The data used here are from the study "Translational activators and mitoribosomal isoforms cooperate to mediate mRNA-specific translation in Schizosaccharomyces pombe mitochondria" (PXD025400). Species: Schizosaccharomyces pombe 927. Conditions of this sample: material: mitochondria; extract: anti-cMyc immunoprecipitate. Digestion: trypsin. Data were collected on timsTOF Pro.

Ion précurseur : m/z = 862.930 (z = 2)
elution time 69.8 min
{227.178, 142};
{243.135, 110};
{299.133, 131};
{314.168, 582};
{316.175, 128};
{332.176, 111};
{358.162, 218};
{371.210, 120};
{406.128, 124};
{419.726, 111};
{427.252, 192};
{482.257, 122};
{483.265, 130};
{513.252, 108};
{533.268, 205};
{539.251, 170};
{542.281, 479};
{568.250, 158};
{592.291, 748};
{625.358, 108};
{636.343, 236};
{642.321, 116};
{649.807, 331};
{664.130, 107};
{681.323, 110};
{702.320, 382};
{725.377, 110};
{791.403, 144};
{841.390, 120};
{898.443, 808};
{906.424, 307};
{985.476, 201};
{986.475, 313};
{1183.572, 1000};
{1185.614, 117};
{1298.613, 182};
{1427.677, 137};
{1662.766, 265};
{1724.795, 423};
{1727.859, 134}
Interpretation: AIEIDPTSPVYYSNR
Confidence: very high, 99%
Modified residues: none | Elemental formula: C77H117N19O26 | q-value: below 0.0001 | Protein: Small glutamine-rich tetratricopeptide repeat-containing protein 2 (sgt2, O13797) | Protein positions: 109-123 | Organism: Schizosaccharomyces pombe
Fragment annotation: int IE at 243.135 | b3 at 314.168 | int EID at 358.162 | b4 at 427.252 | y4 at 539.251 | b5 at 542.281 | y10++ at 592.291 | y11++ at 649.807 | y5 at 702.320 | y7 at 898.443 | y8 at 985.476 | y10 at 1183.572 | y11 at 1298.613